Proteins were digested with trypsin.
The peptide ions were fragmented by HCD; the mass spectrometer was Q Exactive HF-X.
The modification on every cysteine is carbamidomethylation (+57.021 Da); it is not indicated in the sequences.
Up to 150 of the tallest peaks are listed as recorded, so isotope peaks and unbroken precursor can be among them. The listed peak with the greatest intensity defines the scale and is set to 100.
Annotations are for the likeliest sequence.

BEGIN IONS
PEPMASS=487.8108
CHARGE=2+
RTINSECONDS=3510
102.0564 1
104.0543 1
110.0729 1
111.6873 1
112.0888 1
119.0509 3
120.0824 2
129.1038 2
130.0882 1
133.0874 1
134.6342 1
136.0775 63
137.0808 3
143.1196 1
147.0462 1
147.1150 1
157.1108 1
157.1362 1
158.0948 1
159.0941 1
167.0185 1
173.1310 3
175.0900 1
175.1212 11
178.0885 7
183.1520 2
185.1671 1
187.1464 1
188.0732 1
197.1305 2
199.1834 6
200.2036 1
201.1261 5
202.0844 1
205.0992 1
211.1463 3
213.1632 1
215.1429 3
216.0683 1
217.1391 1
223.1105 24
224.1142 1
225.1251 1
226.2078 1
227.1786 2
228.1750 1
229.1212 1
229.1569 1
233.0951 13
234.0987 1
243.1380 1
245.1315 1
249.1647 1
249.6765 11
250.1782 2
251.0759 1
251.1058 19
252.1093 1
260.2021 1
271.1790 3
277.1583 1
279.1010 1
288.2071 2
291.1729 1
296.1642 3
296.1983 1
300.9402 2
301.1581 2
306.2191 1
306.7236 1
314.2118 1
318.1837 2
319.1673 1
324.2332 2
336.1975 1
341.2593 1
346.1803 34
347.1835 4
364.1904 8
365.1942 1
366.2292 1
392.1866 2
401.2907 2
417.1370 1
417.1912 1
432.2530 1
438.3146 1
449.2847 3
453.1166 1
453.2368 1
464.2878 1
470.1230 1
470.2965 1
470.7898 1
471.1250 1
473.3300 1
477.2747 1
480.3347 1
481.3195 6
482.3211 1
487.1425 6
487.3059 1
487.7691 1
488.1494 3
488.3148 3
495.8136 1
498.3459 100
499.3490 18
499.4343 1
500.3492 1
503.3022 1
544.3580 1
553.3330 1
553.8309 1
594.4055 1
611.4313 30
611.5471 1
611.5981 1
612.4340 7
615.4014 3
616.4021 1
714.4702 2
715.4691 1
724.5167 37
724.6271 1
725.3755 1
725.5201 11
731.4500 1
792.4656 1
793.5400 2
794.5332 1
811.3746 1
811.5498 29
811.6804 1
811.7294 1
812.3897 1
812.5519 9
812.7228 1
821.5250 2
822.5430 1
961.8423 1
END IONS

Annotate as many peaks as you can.
y1	175.1212
y2	288.2071
y3	401.2907
y4	498.3459
y4++	249.6765
y5	611.4313
y5++	306.2191
y6	724.5167
y7	811.5498
b2	251.1058
b3	364.1904
b4	477.2747
y1-H2O	157.1108
y1-NH3	158.0948
y2-NH3	271.1790
y4-H2O	480.3347
y4-NH3	481.3195
y5-NH3	594.4055
y7-H2O	793.5400
b2-H2O	233.0951
b3-H2O	346.1803
a2	223.1105
a3	336.1975
a4	449.2847
int(SL-CO)	173.1310
int(LP-CO)	183.1520
int(LL-CO)	199.1834
int(SL)	201.1261
int(LP)	211.1463
int(LL)	227.1786
int(SLL-H2O)	296.1983
int(SLL)	314.2118
int(LLP)	324.2332
immonium R-NH3	112.0888
immonium Y	136.0775
immonium Y isotope	137.0808
a2 isotope	224.1142
b2-H2O isotope	234.0987
y4++ isotope	250.1782
b2 isotope	252.1093
y5++ isotope	306.7236
b3-H2O isotope	347.1835
b3 isotope	365.1942
y4-NH3 isotope	482.3211
y4 isotope	499.3490
y4 2nd isotope	500.3492
y5 isotope	612.4340
y6 isotope	725.5201

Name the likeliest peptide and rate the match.
YSLLPILR
Estimated confidence: confident

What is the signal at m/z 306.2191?
The ion at m/z 306.2191 is y5++, corresponding to the last 5 residues (LPILR), charge 2+.

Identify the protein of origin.
ABC transporter permease (CKN69_10935, A0A2R8A0P7, Carnobacterium divergens), residues 88 to 95 (other genes whose proteins hold it: 1).

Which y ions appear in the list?
y1, y2, y3, y4, y5, y6 and y7.

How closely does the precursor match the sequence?
The expected m/z is 487.8053, making the error +11.3 ppm.